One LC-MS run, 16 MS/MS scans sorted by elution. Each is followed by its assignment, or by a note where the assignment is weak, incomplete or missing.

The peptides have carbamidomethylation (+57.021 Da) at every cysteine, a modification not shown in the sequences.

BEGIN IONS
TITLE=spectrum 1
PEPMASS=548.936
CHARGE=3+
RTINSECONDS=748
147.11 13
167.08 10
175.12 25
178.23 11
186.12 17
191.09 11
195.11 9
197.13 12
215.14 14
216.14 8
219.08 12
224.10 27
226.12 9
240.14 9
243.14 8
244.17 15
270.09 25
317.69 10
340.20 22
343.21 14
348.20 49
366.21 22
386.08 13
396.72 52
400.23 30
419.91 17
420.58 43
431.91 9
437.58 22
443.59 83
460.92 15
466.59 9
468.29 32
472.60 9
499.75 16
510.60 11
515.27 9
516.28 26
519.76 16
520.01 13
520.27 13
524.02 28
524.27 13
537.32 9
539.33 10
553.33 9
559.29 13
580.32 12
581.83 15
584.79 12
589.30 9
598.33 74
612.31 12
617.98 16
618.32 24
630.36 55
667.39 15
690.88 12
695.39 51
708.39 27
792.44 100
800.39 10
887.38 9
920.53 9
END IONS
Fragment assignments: 175.12 -> y1, 186.12 -> int(GK), 191.09 -> a2, 195.11 -> int(PP), 219.08 -> b2, 226.12 -> int(PQ), 243.14 -> int(GGK), 340.20 -> int(PGGK), 348.20 -> y6++, 386.08 -> b3, 396.72 -> y7++, 400.23 -> y3, 420.58 -> y12+++, 468.29 -> int(PGGKK), 516.28 -> precursor-H3PO4+++, 553.33 -> y10++, 580.32 -> y5-H2O, 598.33 -> y5, 630.36 -> y12++, 695.39 -> y6, 708.39 -> y14-H3PO4++, 792.44 -> y7, 920.53 -> y8
Best hit: MSS(ph)PGGKKPPPTPQR
Assignment confidence: 95%
Bonds covered: 9 of 14
Protein match: Ras association (RalGDS/AF-6) and pleckstrin homology domains 1 (Raph1, F2Z3U3)
Organism: Mus musculus
Order not fixed by the main ion series: M1-S2, P4-G5, G6-K7, P11-T12, P13-Q14

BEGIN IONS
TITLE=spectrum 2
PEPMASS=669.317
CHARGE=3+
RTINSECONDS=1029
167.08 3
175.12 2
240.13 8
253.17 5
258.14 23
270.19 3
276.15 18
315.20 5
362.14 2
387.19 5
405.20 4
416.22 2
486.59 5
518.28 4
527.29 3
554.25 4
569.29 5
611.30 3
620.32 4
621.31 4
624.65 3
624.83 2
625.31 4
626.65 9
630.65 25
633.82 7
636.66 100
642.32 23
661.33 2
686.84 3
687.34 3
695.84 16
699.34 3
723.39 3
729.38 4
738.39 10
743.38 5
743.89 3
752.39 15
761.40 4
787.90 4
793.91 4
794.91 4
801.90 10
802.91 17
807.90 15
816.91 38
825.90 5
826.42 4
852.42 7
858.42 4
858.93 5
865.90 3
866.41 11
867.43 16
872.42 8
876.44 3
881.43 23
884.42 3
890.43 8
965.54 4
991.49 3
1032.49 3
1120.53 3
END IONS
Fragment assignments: 253.17 -> b2-NH3, 258.14 -> y2-H2O, 270.19 -> b2, 276.15 -> y2, 387.19 -> y3-H2O, 405.20 -> y3, 518.28 -> y4, 527.29 -> b4, 569.29 -> b10++, 633.82 -> y12-H3PO4++, 636.66 -> precursor-H3PO4+++, 642.32 -> b5, 661.33 -> b12++, 695.84 -> b13-H3PO4++, 699.34 -> b6, 752.39 -> b14-H3PO4++, 816.91 -> b15-H3PO4++, 865.90 -> b15++, 866.41 -> b8-H2O, 881.43 -> b16-H3PO4++, 884.42 -> b8
Best hit: IRQEDGQGPRPSS(ph)IEEK
Assignment confidence: 90%
Other possibilities: IRQEDGQGPRPS(ph)SIEEK [10%]
The site of the modification is ambiguous.
Bonds covered: 10 of 16
Protein match: Caskin-1 (Caskin1, Q6P9K8)
Organism: Mus musculus
Order not fixed by the main ion series: I1-R2, Q3-E4, Q7-G8, P9-R10, P11-S12, E16-K17

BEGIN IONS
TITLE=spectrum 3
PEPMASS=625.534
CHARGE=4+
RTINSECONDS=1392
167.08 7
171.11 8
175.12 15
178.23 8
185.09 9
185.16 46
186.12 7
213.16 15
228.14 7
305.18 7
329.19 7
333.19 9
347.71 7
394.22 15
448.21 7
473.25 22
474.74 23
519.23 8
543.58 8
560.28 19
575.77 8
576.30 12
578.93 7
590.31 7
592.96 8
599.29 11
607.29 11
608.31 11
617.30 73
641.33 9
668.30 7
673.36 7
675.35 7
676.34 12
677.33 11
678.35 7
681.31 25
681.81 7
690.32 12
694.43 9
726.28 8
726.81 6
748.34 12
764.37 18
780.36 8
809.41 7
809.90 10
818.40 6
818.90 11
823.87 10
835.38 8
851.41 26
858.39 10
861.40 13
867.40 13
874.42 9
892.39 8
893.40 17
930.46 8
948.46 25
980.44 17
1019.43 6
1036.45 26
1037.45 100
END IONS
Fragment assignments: 175.12 -> y1, 228.14 -> b2, 329.19 -> y3, 394.22 -> b4-H3PO4, 473.25 -> y5, 560.28 -> y6, 599.29 -> y7-H2O, 617.30 -> y7, 641.33 -> b13-H3PO4++, 681.31 -> b13-H2O++, 681.81 -> b13-NH3++, 690.32 -> b13++, 748.34 -> y8, 780.36 -> b15-H2O++, 823.87 -> b16-H2O++, 835.38 -> y9, 861.40 -> y18-NH3++, 867.40 -> b17-H2O++
Best hit: RAPS(ph)PTAHLHSGSPTSSMGSGSPGR
Assignment confidence: 70%
Other possibilities: RAPSPTAHLHSGS(ph)PTSSMGSGSPGR [10%]; RAPSPTAHLHS(ph)GSPTSSMGSGSPGR [5%]
The site of the modification is ambiguous.
Protein match: RIMS binding protein 2 (Rimbp2, A0A5F8MPV6)
Organism: Mus musculus
Likely co-fragmented peptide: VIGSGCNLDSAR, 2+, precursor 624.80. Ions: 213.16 -> b2, 333.19 -> y3, 448.21 -> y4, 892.39 -> y8, 1036.45 -> y10

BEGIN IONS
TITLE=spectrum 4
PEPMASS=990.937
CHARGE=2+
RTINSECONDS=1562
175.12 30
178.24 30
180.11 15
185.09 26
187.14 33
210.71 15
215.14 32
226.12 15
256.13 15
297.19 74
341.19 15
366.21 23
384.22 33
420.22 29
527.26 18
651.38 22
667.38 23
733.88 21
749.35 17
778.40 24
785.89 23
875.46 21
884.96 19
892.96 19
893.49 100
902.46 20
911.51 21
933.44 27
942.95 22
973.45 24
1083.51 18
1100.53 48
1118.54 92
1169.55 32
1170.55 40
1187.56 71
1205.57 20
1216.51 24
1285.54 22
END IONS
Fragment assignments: 175.12 -> y1, 187.14 -> a2, 215.14 -> b2, 297.19 -> int(PAK), 384.22 -> int(SPAK), 420.22 -> y4, 667.38 -> b7-H3PO4, 778.40 -> y8, 1118.54 -> y12-H3PO4, 1216.51 -> y12, 1285.54 -> y13-H3PO4
Best hit: TLSPAKS(ph)PSSS(ph)TGSIASSR
Assignment confidence: 30%
Other possibilities: TLS(ph)PAKSPSSS(ph)TGSIASSR [15%]; TLSPAKS(ph)PSS(ph)STGSIASSR [10%]; TLSPAKS(ph)PS(ph)SSTGSIASSR [10%]
The site of the modification is ambiguous.

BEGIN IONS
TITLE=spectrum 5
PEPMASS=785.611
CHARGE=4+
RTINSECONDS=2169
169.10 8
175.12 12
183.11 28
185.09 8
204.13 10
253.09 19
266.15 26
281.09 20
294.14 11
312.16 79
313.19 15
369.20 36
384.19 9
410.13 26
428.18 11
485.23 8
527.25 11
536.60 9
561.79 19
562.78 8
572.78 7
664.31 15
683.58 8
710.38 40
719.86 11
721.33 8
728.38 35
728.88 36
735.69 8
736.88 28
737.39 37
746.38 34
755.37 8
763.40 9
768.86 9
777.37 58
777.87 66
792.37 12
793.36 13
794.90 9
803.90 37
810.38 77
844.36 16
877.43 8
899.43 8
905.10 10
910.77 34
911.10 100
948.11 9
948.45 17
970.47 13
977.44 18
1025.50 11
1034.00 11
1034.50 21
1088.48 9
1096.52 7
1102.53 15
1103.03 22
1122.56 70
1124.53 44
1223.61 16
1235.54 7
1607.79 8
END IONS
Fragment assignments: 169.10 -> int(PA), 175.12 -> y1, 183.11 -> b2-H3PO4, 185.09 -> int(PS), 253.09 -> a2, 281.09 -> b2, 312.16 -> b3-H3PO4, 313.19 -> int(PSK), 369.20 -> y3, 384.19 -> int(PASQ), 410.13 -> b3, 428.18 -> int(PSEN), 485.23 -> int(PASQT), 527.25 -> int(PSENV), 561.79 -> y11++, 664.31 -> int(PSENVH), 719.86 -> y14++, 755.37 -> y15++, 792.37 -> y8-H2O, 793.36 -> y8-NH3, 794.90 -> y16-H2O++, 803.90 -> y16++, 810.38 -> y8, 877.43 -> y17++, 910.77 -> y28+++, 911.10 -> y28+++ iso1, 1025.50 -> y10, 1034.00 -> y22++, 1034.50 -> y22++ iso1, 1102.53 -> y23++, 1103.03 -> y23++ iso1, 1122.56 -> y11, 1223.61 -> y12
Best hit: S(ph)LEPSENVHGAGGAFPASQTPSKPASADGHR
Assignment confidence: 90%
Bonds covered: 14 of 30
Protein match: Proto-oncogene tyrosine-protein kinase Src (Src, P05480)
Organism: Mus musculus
Order not fixed by the main ion series: S1-L2, P4-V8, G10-A14, S18-Q19, S22-K23, P24-D28, G29-H30

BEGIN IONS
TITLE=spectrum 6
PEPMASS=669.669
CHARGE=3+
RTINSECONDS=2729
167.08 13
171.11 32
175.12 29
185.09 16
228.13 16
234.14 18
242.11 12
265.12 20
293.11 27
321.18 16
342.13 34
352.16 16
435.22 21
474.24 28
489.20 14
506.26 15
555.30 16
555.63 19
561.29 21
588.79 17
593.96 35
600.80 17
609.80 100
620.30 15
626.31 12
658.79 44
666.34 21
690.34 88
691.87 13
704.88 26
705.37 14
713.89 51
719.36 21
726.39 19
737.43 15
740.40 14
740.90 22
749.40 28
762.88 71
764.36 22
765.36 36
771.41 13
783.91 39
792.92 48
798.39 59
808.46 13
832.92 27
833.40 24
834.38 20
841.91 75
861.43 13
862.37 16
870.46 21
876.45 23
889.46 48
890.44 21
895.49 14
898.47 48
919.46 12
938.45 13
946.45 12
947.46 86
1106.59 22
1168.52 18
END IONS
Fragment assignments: 167.08 -> int(PS-H2O), 171.11 -> b2, 185.09 -> int(PS), 228.13 -> b3, 234.14 -> y2, 242.11 -> int(GPS), 321.18 -> y3, 435.22 -> y4, 506.26 -> y5, 593.96 -> y17+++, 690.34 -> y7, 713.89 -> y14-H3PO4++, 719.36 -> y13++, 749.40 -> y15-H3PO4++, 762.88 -> y14++, 792.92 -> y16-H3PO4++, 798.39 -> y15++, 832.92 -> y16-H2O++, 833.40 -> y16-NH3++, 841.91 -> y16++, 890.44 -> y17++, 898.47 -> y19-H3PO4++, 938.45 -> y19-H2O++, 947.46 -> y19++, 1168.52 -> y11
Best hit: LGGPSASLRPLTS(ph)PSANSSK
Assignment confidence: 80%
Other possibilities: LGGPSASLRPLT(ph)SPSANSSK [15%]
The site of the modification is ambiguous.
Protein match: Tether containing UBX domain for GLUT4 (Aspscr1, Q8VBT9)
Organism: Mus musculus

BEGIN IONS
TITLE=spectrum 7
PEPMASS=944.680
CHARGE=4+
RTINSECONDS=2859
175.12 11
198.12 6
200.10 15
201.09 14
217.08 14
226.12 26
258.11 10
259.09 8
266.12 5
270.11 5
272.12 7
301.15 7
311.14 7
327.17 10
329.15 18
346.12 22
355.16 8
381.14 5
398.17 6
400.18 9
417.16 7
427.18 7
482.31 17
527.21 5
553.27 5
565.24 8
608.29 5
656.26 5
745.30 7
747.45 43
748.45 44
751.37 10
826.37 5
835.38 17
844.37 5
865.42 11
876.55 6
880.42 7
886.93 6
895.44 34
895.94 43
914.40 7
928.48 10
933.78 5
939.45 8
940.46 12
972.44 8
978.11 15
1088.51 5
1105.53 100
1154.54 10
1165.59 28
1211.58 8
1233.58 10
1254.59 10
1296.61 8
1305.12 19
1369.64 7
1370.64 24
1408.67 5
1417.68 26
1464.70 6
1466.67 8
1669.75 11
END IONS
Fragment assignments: 175.12 -> y1, 200.10 -> b3, 201.09 -> int(AE), 217.08 -> int(SE), 226.12 -> y3++, 258.11 -> int(QE), 259.09 -> int(EE), 272.12 -> int(AEA), 301.15 -> a4, 311.14 -> b4-H2O, 327.17 -> int(PQT), 329.15 -> b4, 346.12 -> int(SEE), 355.16 -> int(PQE), 400.18 -> b5, 417.16 -> int(EASE), 553.27 -> y9++, 565.24 -> int(PSDHQ), 608.29 -> y10-H2O++, 745.30 -> b8, 751.37 -> y6, 826.37 -> b9-H2O, 835.38 -> y14++, 844.37 -> b9, 880.42 -> y7, 978.11 -> y26+++, 1088.51 -> y9-NH3, 1105.53 -> y9, 1154.54 -> b24-H3PO4++, 1233.58 -> y10, 1254.59 -> y23-H3PO4++, 1305.12 -> y24-H3PO4++, 1370.64 -> b14, 1417.68 -> y26-H3PO4++, 1466.67 -> y26++, 1669.75 -> y14
Best hit: AGAEASEEVPQTSLSSARPGT(ph)PSDHQPQEATQFER
Assignment confidence: 30%
Other possibilities: AGAEASEEVPQTSLS(ph)SARPGTPSDHQPQEATQFER [30%]; AGAEASEEVPQTSLSS(ph)ARPGTPSDHQPQEATQFER [25%]; AGAEASEEVPQTS(ph)LSSARPGTPSDHQPQEATQFER [5%]
The site of the modification is ambiguous.
Protein match: GRB10-interacting GYF protein 2 (Gigyf2, Q6Y7W8)
Organism: Mus musculus

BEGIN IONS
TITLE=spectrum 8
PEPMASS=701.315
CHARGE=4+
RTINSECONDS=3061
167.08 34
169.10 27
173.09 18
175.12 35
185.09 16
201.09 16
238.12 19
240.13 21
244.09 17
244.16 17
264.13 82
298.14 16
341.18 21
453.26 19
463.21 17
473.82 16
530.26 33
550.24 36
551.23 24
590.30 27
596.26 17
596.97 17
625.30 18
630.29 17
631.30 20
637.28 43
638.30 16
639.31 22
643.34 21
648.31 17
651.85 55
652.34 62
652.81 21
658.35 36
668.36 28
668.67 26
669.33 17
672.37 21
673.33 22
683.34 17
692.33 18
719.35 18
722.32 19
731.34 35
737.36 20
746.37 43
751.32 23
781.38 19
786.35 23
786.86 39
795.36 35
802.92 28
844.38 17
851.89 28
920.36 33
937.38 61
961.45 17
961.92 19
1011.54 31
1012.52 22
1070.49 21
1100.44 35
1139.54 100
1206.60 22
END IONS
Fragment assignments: 175.12 -> y1, 453.26 -> b4-H3PO4, 463.21 -> y4, 550.24 -> y5, 551.23 -> b4, 590.30 -> b10-H3PO4++, 630.29 -> b10-H2O++, 637.28 -> y6, 722.32 -> b12-H2O++, 731.34 -> b12++, 746.37 -> b13-H3PO4++, 751.32 -> y7, 786.35 -> b13-H2O++, 786.86 -> b13-NH3++, 795.36 -> b13++, 802.92 -> b14-H3PO4++, 851.89 -> b14++, 920.36 -> y9-NH3, 937.38 -> y9, 1100.44 -> y10
Best hit: RIS(ph)NPYLEHSPSQIYGENSSCAGR
Assignment confidence: 85%
Bonds covered: 10 of 23
Protein match: Rap guanine nucleotide exchange factor 5 (Rapgef5, Q8C0Q9)
Organism: Mus musculus
Order not fixed by the main ion series: R1-N4, P5-S12, G16-E17, C21-G23

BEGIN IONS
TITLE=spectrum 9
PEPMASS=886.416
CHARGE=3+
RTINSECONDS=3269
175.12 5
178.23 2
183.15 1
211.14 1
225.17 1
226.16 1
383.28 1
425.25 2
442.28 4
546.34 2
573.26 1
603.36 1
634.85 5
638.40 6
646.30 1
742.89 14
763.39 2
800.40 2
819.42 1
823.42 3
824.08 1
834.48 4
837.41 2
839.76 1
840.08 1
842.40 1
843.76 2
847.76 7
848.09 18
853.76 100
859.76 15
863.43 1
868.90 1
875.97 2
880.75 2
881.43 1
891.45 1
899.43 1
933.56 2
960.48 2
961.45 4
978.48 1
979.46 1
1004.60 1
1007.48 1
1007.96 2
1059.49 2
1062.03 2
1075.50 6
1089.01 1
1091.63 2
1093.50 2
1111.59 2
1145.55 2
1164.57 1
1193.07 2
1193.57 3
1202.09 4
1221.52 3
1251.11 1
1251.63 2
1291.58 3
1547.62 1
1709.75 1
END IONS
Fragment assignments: 175.12 -> y1, 183.15 -> int(PL-CO), 211.14 -> int(PL), 383.28 -> b3, 425.25 -> y4-NH3, 442.28 -> y4, 546.34 -> b4, 603.36 -> b5, 634.85 -> y12++, 638.40 -> y6, 646.30 -> b12-H3PO4++, 742.89 -> y14++, 763.39 -> b6, 800.40 -> y15++, 853.76 -> precursor-H3PO4+++, 863.43 -> y17-H3PO4++, 880.75 -> precursor-NH3+++, 891.45 -> b8, 933.56 -> y9-NH3, 960.48 -> b9-H3PO4, 961.45 -> b18-H3PO4++, 1004.60 -> y10-NH3, 1007.48 -> y20-H3PO4++, 1059.49 -> b20-H3PO4++, 1075.50 -> b10-H3PO4, 1091.63 -> y11-NH3, 1145.55 -> y22-H3PO4++, 1164.57 -> b22-H3PO4++, 1193.07 -> b23-H3PO4++, 1193.57 -> b23-H3PO4++ iso1, 1202.09 -> y23-H3PO4++, 1291.58 -> b12-H3PO4
Best hit: RLLYGCAGS(ph)DSECSAVGRPVPLGR
Assignment confidence: 95%
Other possibilities: RLLYGCAGSDS(ph)ECSAVGRPVPLGR [5%]
The site of the modification is ambiguous.
Bonds covered: 11 of 23
Protein match: Dapper homolog 3 (Dact3, Q0PHV7)
Organism: Mus musculus
Order not fixed by the main ion series: R1-L3, A7-G8, S11-E12, C13-R18, P19-V20, P21-G23

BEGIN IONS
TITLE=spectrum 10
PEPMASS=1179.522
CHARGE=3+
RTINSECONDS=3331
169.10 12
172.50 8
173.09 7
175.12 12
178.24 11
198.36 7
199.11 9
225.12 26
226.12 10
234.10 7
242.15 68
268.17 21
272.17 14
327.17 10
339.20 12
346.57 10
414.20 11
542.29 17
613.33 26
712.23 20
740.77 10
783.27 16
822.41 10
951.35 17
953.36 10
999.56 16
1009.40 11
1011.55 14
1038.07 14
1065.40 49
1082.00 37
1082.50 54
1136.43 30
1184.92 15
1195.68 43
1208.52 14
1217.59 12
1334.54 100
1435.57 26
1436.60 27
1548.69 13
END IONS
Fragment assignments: 169.10 -> int(PA), 175.12 -> y1, 199.11 -> int(TP), 225.12 -> b2-NH3, 226.12 -> int(GPA), 242.15 -> b2, 327.17 -> int(PTAG), 712.23 -> y5, 783.27 -> y6, 951.35 -> y8, 1065.40 -> y10, 1082.50 -> b11-NH3, 1136.43 -> y11, 1334.54 -> y13, 1435.57 -> y14
Best hit: LQLGTSQEGQGQTGS(ph)HGELLTPTAGGPAAGCCCR
Assignment confidence: 30%
Other possibilities: LQLGTS(ph)QEGQGQTGSHGELLTPTAGGPAAGCCCR [25%]; LQLGT(ph)SQEGQGQTGSHGELLTPTAGGPAAGCCCR [15%]; LQLGTSQEGQGQT(ph)GSHGELLTPTAGGPAAGCCCR [15%]
The site of the modification is ambiguous.
Protein match: Calcium/calmodulin-dependent protein kinase type 1 (Camk1, Q91YS8)
Organism: Mus musculus

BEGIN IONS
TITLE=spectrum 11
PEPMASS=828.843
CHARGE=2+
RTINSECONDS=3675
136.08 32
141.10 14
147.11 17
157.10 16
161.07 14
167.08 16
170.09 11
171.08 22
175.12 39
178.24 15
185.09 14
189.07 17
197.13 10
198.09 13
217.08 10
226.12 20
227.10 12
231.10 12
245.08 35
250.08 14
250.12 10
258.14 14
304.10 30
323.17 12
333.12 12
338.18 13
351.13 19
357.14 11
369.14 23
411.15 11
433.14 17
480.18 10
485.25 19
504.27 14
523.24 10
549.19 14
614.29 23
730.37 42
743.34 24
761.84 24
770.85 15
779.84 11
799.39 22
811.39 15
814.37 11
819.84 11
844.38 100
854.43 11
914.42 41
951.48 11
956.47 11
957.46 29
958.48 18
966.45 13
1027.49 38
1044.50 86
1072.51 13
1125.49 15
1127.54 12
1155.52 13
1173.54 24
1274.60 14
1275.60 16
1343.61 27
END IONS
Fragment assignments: 136.08 -> immonium Y, 175.12 -> y1, 198.09 -> b2-H3PO4, 338.18 -> y2, 485.25 -> y3, 614.29 -> y4, 743.34 -> y5, 819.84 -> precursor-H2O++, 844.38 -> y6, 957.46 -> y7, 1044.50 -> y8, 1155.52 -> y9-H2O, 1173.54 -> y9, 1274.60 -> y10, 1275.60 -> y10 iso1, 1343.61 -> y11-H2O
Best hit: QS(ph)STESITEEFYR
Assignment confidence: 50%
Other possibilities: QSS(ph)TESITEEFYR [45%]
The site of the modification is ambiguous.
Protein match: A-kinase anchor protein SPHKAP (Sphkap, Q6NSW3)
Organism: Mus musculus

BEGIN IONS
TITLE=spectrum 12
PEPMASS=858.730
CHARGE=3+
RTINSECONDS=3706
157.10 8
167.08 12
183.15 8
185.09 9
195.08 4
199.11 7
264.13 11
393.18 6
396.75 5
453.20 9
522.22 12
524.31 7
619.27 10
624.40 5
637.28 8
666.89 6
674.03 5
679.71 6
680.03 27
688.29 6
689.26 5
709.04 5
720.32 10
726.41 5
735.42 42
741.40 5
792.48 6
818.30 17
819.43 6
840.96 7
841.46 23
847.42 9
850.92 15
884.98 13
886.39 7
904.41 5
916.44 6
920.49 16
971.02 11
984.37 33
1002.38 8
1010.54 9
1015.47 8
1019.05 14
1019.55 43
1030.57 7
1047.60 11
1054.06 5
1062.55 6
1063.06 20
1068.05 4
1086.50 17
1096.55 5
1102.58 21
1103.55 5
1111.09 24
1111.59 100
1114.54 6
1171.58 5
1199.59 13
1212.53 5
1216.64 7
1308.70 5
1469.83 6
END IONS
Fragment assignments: 688.29 -> y13++, 1015.47 -> b9, 1086.50 -> b10, 1199.59 -> b11
Best hit: LSELDDRADALQAGAS(ph)QFETSAAK
Assignment confidence: 25%
Other possibilities: LSELDDRADALQAGASQFETS(ph)AAK [20%]; LSELDDRADALQAGASQFET(ph)SAAK [15%]
The site of the modification is ambiguous.

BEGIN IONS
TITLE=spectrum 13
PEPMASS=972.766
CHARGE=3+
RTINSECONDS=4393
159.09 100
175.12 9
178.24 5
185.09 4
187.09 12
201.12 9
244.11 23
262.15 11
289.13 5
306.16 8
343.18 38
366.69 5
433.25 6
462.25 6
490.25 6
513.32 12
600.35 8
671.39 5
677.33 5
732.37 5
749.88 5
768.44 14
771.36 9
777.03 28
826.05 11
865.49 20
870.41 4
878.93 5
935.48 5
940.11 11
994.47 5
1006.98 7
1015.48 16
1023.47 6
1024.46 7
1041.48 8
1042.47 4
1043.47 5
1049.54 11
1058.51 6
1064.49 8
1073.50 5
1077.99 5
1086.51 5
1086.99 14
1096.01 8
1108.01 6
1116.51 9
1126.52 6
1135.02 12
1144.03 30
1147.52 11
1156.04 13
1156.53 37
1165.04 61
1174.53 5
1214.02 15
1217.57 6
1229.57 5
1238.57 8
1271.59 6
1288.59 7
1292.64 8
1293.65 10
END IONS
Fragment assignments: 159.09 -> immonium W, 175.12 -> y1, 185.09 -> int(PS), 244.11 -> int(GW), 262.15 -> y2, 343.18 -> b3, 366.69 -> y6++, 462.25 -> a4, 490.25 -> b4, 732.37 -> y6, 749.88 -> y13-H3PO4++, 771.36 -> b7-H2O, 878.93 -> y15-H3PO4++, 935.48 -> y16-H3PO4++, 940.11 -> precursor-H3PO4+++, 1015.48 -> y17-H3PO4++, 1058.51 -> y9-H3PO4, 1116.51 -> y19-H3PO4++, 1165.04 -> y20-H3PO4++, 1214.02 -> y20++, 1238.57 -> y21-H3PO4++
Best hit: VGWFPSDCLEEVANRS(ph)QEGRQESR
Assignment confidence: 90%
Bonds covered: 5 of 23
Protein match: SH3 and multiple ankyrin repeat domains protein 1 (Shank1, D3YZU1)
Organism: Mus musculus
Order not fixed by the main ion series: V1-W3, P5-E18, G19-E22

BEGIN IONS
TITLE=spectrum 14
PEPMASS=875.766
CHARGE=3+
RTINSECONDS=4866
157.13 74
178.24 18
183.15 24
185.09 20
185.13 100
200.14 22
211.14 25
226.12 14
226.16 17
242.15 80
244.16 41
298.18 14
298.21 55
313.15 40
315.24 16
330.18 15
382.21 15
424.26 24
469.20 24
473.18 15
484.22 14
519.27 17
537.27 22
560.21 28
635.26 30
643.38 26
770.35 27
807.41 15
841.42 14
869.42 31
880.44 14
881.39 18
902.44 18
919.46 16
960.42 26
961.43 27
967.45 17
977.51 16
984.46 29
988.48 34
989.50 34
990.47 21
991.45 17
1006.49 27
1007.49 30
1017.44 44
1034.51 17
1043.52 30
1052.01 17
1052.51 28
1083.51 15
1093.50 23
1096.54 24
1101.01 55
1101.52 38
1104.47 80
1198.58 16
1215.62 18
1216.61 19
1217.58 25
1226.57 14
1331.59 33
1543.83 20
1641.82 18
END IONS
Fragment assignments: 157.13 -> a2, 185.13 -> b2, 226.16 -> y2-H2O, 244.16 -> y2, 298.18 -> int(SPL), 298.21 -> b3, 313.15 -> int(QPS), 537.27 -> y5-H3PO4, 560.21 -> int(PSQCS), 635.26 -> y5, 880.44 -> b8-H2O, 919.46 -> y9-H3PO4, 960.42 -> y8, 1006.49 -> y10-H3PO4, 1007.49 -> y10-H3PO4 iso1, 1017.44 -> y9, 1104.47 -> y10, 1331.59 -> y12
Best hit: ALIQPSQCSPLVNISGPLDHSS(ph)PK
Assignment confidence: 80%
Other possibilities: ALIQPSQCSPLVNISGPLDHS(ph)SPK [10%]
The site of the modification is ambiguous.
Protein match: Voltage-gated inwardly rectifying potassium channel KCNH7 (Kcnh7, Q9ER47)
Organism: Mus musculus

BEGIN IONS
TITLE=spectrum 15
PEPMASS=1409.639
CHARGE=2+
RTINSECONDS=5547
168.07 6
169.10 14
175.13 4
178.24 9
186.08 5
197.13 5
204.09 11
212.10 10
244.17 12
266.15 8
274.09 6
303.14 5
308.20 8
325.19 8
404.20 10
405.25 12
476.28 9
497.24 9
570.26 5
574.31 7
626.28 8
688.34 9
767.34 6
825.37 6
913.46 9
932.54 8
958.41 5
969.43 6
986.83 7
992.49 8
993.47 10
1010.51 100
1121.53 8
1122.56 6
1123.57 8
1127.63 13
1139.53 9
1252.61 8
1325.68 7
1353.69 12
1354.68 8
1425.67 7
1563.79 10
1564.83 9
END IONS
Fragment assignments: 212.10 -> int(PN), 244.17 -> y2, 325.19 -> int(PNL), 404.20 -> y3, 497.24 -> int(PNLGD), 574.31 -> y5, 626.28 -> int(PNLGDE), 688.34 -> y6, 913.46 -> y8, 993.47 -> y9-NH3, 1010.51 -> y9, 1121.53 -> y10-H2O, 1252.61 -> y11, 1353.69 -> y12
Best hit: SMPNLGDEMLS(ph)PITLEPPQNGLCPK
Assignment confidence: 75%
Other possibilities: S(ph)MPNLGDEMLSPITLEPPQNGLCPK [10%]
The site of the modification is ambiguous.
Protein match: Sorbin and SH3 domain-containing protein 2 (Sorbs2, Q3UTJ2)
Organism: Mus musculus

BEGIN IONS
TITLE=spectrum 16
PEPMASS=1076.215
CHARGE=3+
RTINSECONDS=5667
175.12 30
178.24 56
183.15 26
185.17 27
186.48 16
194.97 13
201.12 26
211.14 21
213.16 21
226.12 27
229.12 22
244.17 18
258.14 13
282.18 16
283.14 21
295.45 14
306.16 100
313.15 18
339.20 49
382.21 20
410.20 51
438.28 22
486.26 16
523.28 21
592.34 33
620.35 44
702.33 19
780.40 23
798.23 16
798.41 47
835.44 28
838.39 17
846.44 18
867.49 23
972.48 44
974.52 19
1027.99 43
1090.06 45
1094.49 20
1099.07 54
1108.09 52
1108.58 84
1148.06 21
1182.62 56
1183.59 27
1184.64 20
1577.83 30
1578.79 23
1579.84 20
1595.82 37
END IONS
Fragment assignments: 175.12 -> y1, 185.17 -> a2, 213.16 -> b2, 226.12 -> int(PAG), 258.14 -> int(LGS), 282.18 -> int(LPA), 306.16 -> y2, 339.20 -> b4-H2O, 438.28 -> b5-H2O, 798.41 -> y15++, 835.44 -> y7, 846.44 -> y16-NH3++, 972.48 -> y8, 1099.07 -> y21-H3PO4++, 1148.06 -> y21++, 1182.62 -> y10, 1577.83 -> y15-H2O, 1578.79 -> y15-NH3, 1595.82 -> y15
Best hit: VLGSVEFSLPPS(ph)QPLPAGTSPIHTSLLDMR
Assignment confidence: 75%
Other possibilities: VLGS(ph)VEFSLPPSQPLPAGTSPIHTSLLDMR [5%]; VLGSVEFS(ph)LPPSQPLPAGTSPIHTSLLDMR [5%]
The site of the modification is ambiguous.

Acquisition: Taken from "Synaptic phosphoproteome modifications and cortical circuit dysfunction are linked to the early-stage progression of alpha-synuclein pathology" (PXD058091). Taxon: Mus musculus. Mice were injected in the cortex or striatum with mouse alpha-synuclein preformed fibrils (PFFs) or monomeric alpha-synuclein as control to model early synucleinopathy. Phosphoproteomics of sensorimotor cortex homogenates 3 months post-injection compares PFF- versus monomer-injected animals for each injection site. Sample details: strain: C57; material: sensorimotor cortex homogenate; treatment: alpha-synuclein preformed fibrils; time: 3 months post-injection; extract: phosphopeptide enrichment (PolyMAC). Digestion enzyme: trypsin. The measurements used Orbitrap Fusion Lumos as the mass spectrometer and HCD for fragmentation.